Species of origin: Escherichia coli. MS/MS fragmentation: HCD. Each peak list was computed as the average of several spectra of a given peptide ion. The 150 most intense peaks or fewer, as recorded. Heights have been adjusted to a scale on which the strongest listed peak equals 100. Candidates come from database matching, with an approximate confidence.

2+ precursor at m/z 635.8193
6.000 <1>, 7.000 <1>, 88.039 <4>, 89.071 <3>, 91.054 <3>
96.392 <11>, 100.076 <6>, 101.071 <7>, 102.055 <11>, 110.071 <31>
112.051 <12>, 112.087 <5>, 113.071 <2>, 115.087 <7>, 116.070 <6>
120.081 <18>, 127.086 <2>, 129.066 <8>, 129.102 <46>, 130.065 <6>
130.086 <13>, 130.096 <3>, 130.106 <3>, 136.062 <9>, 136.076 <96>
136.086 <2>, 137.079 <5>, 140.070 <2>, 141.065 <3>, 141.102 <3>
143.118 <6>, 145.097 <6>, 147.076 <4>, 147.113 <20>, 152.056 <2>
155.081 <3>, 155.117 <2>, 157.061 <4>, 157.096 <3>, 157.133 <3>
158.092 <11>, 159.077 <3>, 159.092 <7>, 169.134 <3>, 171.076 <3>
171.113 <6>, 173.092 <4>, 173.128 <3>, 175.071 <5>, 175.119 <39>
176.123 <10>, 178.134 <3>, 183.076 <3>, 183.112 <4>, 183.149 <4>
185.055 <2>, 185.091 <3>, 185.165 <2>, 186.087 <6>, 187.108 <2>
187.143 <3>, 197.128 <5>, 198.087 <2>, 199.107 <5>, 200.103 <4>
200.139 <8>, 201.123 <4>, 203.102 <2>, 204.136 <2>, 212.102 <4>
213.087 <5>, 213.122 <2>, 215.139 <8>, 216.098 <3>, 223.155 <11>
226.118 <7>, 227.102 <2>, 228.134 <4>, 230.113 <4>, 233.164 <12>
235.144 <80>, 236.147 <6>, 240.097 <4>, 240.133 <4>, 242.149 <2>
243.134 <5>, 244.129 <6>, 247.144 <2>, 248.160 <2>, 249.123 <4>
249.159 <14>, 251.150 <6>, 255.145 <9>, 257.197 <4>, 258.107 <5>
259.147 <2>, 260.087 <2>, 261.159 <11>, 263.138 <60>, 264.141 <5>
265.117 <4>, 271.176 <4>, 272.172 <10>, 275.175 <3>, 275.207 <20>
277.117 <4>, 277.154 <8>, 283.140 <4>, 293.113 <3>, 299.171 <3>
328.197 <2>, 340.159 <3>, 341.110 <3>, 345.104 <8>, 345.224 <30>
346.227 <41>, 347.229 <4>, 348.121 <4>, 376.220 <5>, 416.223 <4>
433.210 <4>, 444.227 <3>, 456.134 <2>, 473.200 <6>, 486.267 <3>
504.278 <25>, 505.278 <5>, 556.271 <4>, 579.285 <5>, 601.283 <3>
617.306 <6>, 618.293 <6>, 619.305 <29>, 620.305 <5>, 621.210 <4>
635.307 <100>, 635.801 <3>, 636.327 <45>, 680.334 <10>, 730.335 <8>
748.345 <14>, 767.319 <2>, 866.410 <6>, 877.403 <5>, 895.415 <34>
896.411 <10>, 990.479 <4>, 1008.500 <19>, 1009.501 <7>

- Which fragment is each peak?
  y1 +K: 147.11
y2 +K: 275.21
y5 +GGD: 504.28
y6 +N(+0.98): 619.31
y7 +E: 748.35
y8 +F: 895.42
y9 +I: 1008.50
b2 +VY: 263.14
b3 +I: 376.22
y1-H2O: 129.10
y1-NH3: 130.09
y2-H2O: 257.20
y5-H2O: 486.27
y5-NH3++: 244.13
y7-H2O: 730.34
y8-H2O: 877.40
y9-H2O: 990.48
a2: 235.14
int. IF-CO: 233.16
int. FE-CO: 249.12
int. YI-CO: 249.16
int. IF: 261.16
int. FE: 277.12
int. YI: 277.15
int. N(+0.98)GGD: 345.10
Imm-D: 88.04
Imm-E: 102.06
Imm-F: 120.08
Imm-Y: 136.08
Imm-Y iso1: 137.08
a2 iso1: 236.15
b2 iso1: 264.14
y5 iso1: 505.28
y6 iso1: 620.31
y8 iso1: 896.41
y9 iso1: 1009.50

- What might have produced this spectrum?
  1. VYIFEN(+0.98)GGDKK, probability 99%

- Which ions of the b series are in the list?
  b2 and b3.

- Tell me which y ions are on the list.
  y1, y2, y5, y6, y7, y8 and y9.

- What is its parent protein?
  Polyphosphate kinase (ppk, P0A7B1), residues 595 to 605.